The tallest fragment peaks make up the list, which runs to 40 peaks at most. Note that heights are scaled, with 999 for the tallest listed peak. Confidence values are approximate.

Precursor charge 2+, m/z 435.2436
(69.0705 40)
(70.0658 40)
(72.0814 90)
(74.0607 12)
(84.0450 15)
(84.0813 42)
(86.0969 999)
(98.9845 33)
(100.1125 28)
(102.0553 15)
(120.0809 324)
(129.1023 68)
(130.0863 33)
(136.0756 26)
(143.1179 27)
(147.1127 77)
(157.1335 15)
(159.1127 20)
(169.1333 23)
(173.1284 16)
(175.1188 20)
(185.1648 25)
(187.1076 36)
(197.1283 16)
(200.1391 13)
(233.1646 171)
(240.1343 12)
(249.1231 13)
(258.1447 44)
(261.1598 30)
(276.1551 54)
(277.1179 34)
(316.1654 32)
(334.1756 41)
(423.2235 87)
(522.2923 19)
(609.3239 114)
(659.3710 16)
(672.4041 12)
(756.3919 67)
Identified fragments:
imm(V): 72.0814
imm(E-H2O): 84.0450
imm(K-NH3): 84.0813
imm(L/I): 86.0969
imm(E): 102.0553
imm(F): 120.0809
y1-H2O: 129.1023
y1-NH3: 130.0863
y1: 147.1127
int SV-CO: 159.1127
int SV: 187.1076
a2: 233.1646
int FE-CO: 249.1231
y2-H2O: 258.1447
b2: 261.1598
y2: 276.1551
int FE: 277.1179
int FSV-H2O: 316.1654
int FSV: 334.1756
y3: 423.2235
y4: 522.2923
y5: 609.3239
y6: 756.3919
Interpretation: IFSVFEK
Posterior probability: 99%
Modified residues: none
Mass error: +3.7 ppm
Share of listed intensity explained: 87%
Cleavages seen: 6 of 6
Protein match: Methyl-accepting chemotaxis sensory transducer (Cst_c02660, L7VH20)
Residues: 219-225
Taxon: Thermoclostridium stercorarium
Observed mass: 868.473 Da

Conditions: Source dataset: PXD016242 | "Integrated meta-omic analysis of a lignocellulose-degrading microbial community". Experimental condition: organism: SEM1b microbial consortium (Ruminiclostridium thermocellum, Coprothermobacter proteolyticus, Methanothermobacter thermautotrophicus and others); material: cells from culture; medium: spruce cellulose medium; time: 23 h. Proteins were digested with trypsin. Tandem mass spectra were obtained on Q Exactive by means of HCD fragmentation.